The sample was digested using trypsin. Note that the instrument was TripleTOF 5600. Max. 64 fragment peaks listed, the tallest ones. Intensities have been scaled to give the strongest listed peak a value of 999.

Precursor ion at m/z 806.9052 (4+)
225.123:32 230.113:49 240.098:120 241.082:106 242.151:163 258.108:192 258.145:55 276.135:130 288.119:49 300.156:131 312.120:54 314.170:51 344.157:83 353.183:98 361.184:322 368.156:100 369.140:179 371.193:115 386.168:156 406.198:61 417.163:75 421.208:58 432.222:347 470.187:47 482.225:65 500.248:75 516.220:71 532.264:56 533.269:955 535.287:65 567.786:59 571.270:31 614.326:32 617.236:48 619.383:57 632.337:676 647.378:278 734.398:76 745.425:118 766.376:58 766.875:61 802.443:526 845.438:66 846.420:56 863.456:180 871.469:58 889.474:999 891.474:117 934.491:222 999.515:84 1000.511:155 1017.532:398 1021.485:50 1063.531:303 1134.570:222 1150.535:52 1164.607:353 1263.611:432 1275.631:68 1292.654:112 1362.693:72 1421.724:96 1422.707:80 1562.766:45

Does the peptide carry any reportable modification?
No modification to report.

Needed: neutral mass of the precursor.
3223.592 Da, from (m/z − 1.00728) × 4.

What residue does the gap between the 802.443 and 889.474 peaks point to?
The observed gap, 87.031, agrees with the residue mass of serine (S), 87.032.

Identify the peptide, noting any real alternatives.
KYEIISEAEAEVAEIQEQFQSGLVTAGER - confident

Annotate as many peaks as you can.
| m/z | ion |
|---|---|
| 889.474 | y9 |
| 533.269 | y5 |
| 632.337 | y6 |
| 802.443 | y8 |
| 1263.611 | b11 |
| 1017.532 | y10 |
| 1164.607 | y11 |
| 432.222 | y4 |
| 361.184 | y3 |
| 1063.531 | b9 |
| 647.378 | b5 |
| 934.491 | b8 |
| 1134.570 | b10 |
| 258.108 | int. QE |
| 863.456 | b7 |
| 242.151 | int. IQ |
| 386.168 | int. QEQ |
| 1000.511 | y10-NH3 |
| 300.156 | int. AEV |
| 276.135 | int. QF |
| 240.098 | int. QE-H2O |
| 745.425 | y7 |
| 371.193 | int. EIQ |
| 1292.654 | y12 |
| 368.156 | int. QEQ-H2O |
| 353.183 | int. EIQ-H2O |
| 999.515 | y10-H2O |
| 344.157 | y3-NH3 |
| 417.163 | int. SEAE |
| 1362.693 | b12 |
| 1275.631 | y12-NH3 |
| 845.438 | b7-H2O |
| 766.875 | y14-NH3^2+ |
| 406.198 | int. YEI |
| 567.786 | b10^2+ |
| 421.208 | b3 |
| 871.469 | y9-H2O |
| 766.376 | y14-H2O^2+ |
| 619.383 | a5 |
| 532.264 | b9^2+ |
| 846.420 | b7-NH3 |
| 258.145 | int. SGL |
| 314.170 | int. AEI |
| 288.119 | int. SEA |
| 230.113 | int. TAG |
| 1562.766 | b14 |
| 614.326 | y6-H2O |

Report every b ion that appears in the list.
b3, b5, b7, b8, b9, b10, b11, b12 and b14.

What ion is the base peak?
The annotation at m/z 889.474 is y9, which stands for the last 9 residues (SGLVTAGER), charge 1+.

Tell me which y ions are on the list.
y3, y4, y5, y6, y7, y8, y9, y10, y11 and y12.